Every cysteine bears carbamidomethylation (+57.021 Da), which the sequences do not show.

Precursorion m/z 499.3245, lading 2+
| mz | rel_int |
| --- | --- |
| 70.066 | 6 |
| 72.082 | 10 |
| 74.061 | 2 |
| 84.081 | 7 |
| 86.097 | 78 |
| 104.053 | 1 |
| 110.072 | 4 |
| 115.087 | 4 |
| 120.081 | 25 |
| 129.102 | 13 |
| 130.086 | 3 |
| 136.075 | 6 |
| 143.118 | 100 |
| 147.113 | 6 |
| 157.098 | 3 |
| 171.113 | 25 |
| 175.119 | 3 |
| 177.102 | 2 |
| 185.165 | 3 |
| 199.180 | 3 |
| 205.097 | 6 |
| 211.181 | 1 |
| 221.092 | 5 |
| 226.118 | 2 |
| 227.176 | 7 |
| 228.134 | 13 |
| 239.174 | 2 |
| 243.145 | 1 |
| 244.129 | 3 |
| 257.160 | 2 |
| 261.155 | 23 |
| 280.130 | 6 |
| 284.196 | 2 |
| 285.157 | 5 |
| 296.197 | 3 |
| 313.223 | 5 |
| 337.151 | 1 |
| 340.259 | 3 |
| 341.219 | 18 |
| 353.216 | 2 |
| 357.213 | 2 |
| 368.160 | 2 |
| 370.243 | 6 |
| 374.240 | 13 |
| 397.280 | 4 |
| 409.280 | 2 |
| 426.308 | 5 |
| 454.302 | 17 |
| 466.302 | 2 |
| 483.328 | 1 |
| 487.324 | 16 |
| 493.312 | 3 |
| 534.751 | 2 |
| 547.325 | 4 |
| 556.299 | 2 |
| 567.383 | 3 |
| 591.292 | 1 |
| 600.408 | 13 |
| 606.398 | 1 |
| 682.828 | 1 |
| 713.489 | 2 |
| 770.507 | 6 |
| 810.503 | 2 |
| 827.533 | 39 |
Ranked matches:
1) GLGGLILINK - 99%
PTMs: none; Elemental formula: C46H84N12O12; Monoisotopic mass: 996.6332 Da; Mass error: +1.3 ppm; Cleavages seen: 8 of 9; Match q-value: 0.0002; Organism: Rattus norvegicus; Measured neutral mass: 996.634 Da
Assigned peaks: imm(K-17) at 84.081; imm(L/I) at 86.097; y1-18 at 129.102; y1-17 at 130.086; a2 at 143.118; y1 at 147.113; b2 at 171.113; int(LI-28) at 199.180; int(LI) at 227.176; b3 at 228.134; y2-18 at 243.145; y2-17 at 244.129; a4 at 257.160; y2 at 261.155; int(GLI) at 284.196; b4 at 285.157; int(LIL) at 340.259; int(LIN) at 341.219; y3-17 at 357.213; y3 at 374.240; int(GLIL) at 397.280; int(ILIN) at 454.302; y4 at 487.324; b6-18 at 493.312; y5 at 600.408; b7-18 at 606.398; y6 at 713.489; y7 at 770.507; y8-17 at 810.503; y8 at 827.533

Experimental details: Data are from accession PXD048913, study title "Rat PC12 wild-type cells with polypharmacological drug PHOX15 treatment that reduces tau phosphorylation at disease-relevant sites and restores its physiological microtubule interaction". The sample was prepared from Rattus norvegicus. Protease used: trypsin. The mass spectrometer was Q Exactive.